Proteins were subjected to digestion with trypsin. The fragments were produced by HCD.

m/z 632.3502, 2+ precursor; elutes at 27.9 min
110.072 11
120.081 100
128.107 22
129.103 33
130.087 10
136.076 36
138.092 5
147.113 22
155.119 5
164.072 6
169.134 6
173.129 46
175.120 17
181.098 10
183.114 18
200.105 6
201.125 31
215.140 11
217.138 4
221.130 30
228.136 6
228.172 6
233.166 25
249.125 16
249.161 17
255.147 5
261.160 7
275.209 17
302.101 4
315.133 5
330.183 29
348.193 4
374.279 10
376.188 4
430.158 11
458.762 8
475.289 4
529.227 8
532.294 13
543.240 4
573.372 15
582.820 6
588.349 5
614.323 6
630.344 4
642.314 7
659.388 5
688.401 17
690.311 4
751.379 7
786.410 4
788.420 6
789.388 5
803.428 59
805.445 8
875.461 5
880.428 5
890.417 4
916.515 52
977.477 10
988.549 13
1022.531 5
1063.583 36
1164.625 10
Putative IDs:
  VTFLDDAQVKK | confident
Modifications: none; Molecular formula: C57H94N14O18; Calculated mass: 1262.6871 Da; Share of listed intensity explained: 71%; Backbone bonds with an ion: 9 of 10; Observed mass: 1262.686 Da; Stretches of unproven order: A7-Q8
Annotated peaks:
120.081 F immonium
129.103 y1-H2O
130.087 y1-NH3
147.113 y1
173.129 a2
183.114 b2-H2O
200.105 AQ internal
201.125 b2
221.130 TF-CO internal
228.136 QV internal
228.172 VK internal
233.166 FL-CO internal
249.125 TF internal
261.160 FL internal
275.209 y2
302.101 DDA internal
315.133 DAQ internal
330.183 b3-H2O
348.193 b3
374.279 y3
376.188 FLD internal
430.158 DDAQ internal
458.762 y8++
532.294 y9++
573.372 y5
582.820 y10++
688.401 y6
786.410 y7-NH3
803.428 y7
916.515 y8
1063.583 y9
1164.625 y10